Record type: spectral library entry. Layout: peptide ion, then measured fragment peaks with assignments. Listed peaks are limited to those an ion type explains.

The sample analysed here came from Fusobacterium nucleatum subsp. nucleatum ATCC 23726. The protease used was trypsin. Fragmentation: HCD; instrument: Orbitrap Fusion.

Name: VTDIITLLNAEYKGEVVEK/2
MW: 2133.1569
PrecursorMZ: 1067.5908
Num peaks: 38
183.112 7 b2-H2O
201.123 33 b2
215.139 12 internal IT
229.119 10 internal DI
258.145 18 y2-H2O
276.156 16 y2
292.167 7 internal YK
298.141 43 b3-H2O
310.213 12 internal IIT-H2O
315.132 7 internal NAE
316.151 100 b3
328.222 8 internal IIT
330.167 28 internal TDI
375.225 14 y3
385.212 8 internal GEVV
401.241 55 a4
429.236 59 b4
443.253 21 internal TDII
474.295 12 y4
542.320 18 b5
625.356 36 b6-H2O
642.350 11 y6-H2O
643.364 19 b6
660.357 31 y6
738.439 16 b7-H2O
756.454 8 b7
788.448 23 y7
951.522 24 y8
1080.560 15 y9
1151.600 20 y10
1248.617 11 y11-NH3
1265.642 42 y11
1378.731 37 y12
1491.811 17 y13
1575.837 8 y14-NH3
1592.858 37 y14
1705.948 11 y15
1706.956 13 y15 iso1
Est. probability: 99%

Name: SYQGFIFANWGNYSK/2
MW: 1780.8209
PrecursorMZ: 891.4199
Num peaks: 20
147.112 10 y1
159.093 11 immonium W
186.087 21 internal QG
223.108 100 a2
234.146 22 y2
251.105 23 b2
292.131 17 internal YQ
301.131 9 internal NW
333.157 32 internal QGF
397.211 12 y3
436.182 19 b4
511.249 12 y4
551.260 12 y5-NH3
568.275 46 y5
754.358 26 y6
868.412 22 y7
939.447 36 y8
1086.500 41 y9
1199.610 18 y10
1403.662 12 y12
Est. probability: 99%

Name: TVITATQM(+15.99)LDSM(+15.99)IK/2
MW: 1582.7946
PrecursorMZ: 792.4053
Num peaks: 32
145.097 5 internal TA-CO
147.113 12 y1
173.094 8 internal TA
173.129 95 a2
187.144 9 internal IT-CO
197.129 15 internal IT-H2O
201.124 100 b2
215.140 19 internal IT
230.115 6 internal TQ
260.199 8 y2
296.198 6 b3-H2O
314.211 10 b3
397.249 9 b4-H2O
407.234 6 y3
415.260 7 b4
430.269 12 y4-CH4SO
494.271 23 y4
545.296 9 y5-CH4SO
609.300 16 y5
722.384 15 y6
805.421 18 y7-CH4SO
869.434 17 y7
933.487 8 y8-CH4SO
980.464 6 y8-NH3
997.483 9 y8
1034.534 27 y9-CH4SO
1098.537 16 y9
1105.575 19 y10-CH4SO
1169.576 9 y10
1206.626 23 y11-CH4SO
1270.615 10 y11
1319.706 8 y12-CH4SO
Est. probability: 99%